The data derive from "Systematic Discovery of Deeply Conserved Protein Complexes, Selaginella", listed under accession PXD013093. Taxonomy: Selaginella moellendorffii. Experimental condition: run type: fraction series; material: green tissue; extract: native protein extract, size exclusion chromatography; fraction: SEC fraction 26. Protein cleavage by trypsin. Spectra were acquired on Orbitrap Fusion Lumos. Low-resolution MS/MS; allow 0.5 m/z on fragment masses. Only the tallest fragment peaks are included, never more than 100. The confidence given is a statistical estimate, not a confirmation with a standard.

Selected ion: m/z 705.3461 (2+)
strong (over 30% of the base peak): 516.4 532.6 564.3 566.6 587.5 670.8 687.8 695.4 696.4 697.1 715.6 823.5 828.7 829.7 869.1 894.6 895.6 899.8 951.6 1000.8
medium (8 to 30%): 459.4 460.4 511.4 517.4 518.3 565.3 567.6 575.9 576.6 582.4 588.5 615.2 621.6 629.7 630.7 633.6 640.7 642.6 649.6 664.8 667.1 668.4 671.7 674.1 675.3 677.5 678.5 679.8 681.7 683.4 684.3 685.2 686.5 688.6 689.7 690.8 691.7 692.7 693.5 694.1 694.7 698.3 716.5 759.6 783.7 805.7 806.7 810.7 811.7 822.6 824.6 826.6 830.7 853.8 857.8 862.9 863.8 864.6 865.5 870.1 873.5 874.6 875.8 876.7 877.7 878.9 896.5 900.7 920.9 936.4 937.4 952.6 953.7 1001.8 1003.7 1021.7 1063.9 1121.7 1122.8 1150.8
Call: DYMTALQAGGLNR (0.99)
Mods: none
Precursor error: +0.5 ppm
Bonds covered: 9 of 12
Residues whose order the peaks leave open: D1-Y2, G10-L11, N12-R13
Fragment matches: 459.4 -> y4, 460.4 -> y4 13C, 511.4 -> b4, 516.4 -> y5, 517.4 -> y5 13C, 564.3 -> b5-H2O, 565.3 -> b5-H2O 13C, 566.6 -> y11++, 582.4 -> b5, 587.5 -> y6, 588.5 -> y6 13C, 677.5 -> b6-H2O, 695.4 -> b6, 696.4 -> parent-H2O++, 715.6 -> y7, 716.5 -> y7 13C, 823.5 -> b7, 824.6 -> b7 13C, 828.7 -> y8, 829.7 -> y8 13C, 894.6 -> b8, 895.6 -> b8 13C, 899.8 -> y9, 951.6 -> b9, 952.6 -> b9 13C, 1000.8 -> y10, 1001.8 -> y10 13C, 1121.7 -> b11